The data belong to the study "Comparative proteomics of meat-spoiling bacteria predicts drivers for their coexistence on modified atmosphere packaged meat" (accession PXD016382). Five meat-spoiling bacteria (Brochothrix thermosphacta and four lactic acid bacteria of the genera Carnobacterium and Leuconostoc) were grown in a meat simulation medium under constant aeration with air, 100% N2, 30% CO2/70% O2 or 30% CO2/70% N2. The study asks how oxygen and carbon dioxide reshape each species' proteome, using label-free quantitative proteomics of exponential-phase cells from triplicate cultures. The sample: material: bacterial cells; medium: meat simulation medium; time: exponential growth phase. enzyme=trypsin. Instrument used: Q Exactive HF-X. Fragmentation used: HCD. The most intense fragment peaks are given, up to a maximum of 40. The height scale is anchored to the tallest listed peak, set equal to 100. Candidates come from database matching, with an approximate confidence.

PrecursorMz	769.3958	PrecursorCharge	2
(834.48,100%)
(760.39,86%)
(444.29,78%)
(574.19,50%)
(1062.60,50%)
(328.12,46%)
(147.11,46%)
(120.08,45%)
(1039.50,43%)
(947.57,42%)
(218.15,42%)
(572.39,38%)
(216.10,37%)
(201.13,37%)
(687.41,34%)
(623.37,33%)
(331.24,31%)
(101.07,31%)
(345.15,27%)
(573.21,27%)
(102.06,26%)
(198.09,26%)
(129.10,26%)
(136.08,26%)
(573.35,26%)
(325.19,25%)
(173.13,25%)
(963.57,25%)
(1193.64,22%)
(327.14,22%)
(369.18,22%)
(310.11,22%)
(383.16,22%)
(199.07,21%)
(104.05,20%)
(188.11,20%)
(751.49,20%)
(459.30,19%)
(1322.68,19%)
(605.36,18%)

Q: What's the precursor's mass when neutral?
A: 1536.777 Da; that is (m/z − 1.00728) times 2.

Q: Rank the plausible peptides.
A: QSEMDIFDLQIAK [0.99]

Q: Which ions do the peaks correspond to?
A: a(1) 101.07; imm. E 102.06; imm. M 104.05; imm. F 120.08; y(1)-H2O 129.10; y(1) 147.11; a(2) 188.11; b(2)-H2O 198.09; b(2)-NH3 199.07; y(2)-NH3 201.13; b(2) 216.10; y(2) 218.15; b(3)-H2O 327.14; b(3)-NH3 328.12; y(3) 331.24; b(3) 345.15; y(4) 459.30; y(5) 572.39; b(5)-H2O 573.21; b(5)-NH3 574.19; y(6) 687.41; precursor-H2O 2+ 760.39; y(7) 834.48; y(8) 947.57; y(9) 1062.60; y(10) 1193.64; y(11) 1322.68

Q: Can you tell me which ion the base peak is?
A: The peak at m/z 834.48 is assigned to y(7), which represents the last 7 residues (FDLQIAK), charge 1+.

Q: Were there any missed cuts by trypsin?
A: No missed sites.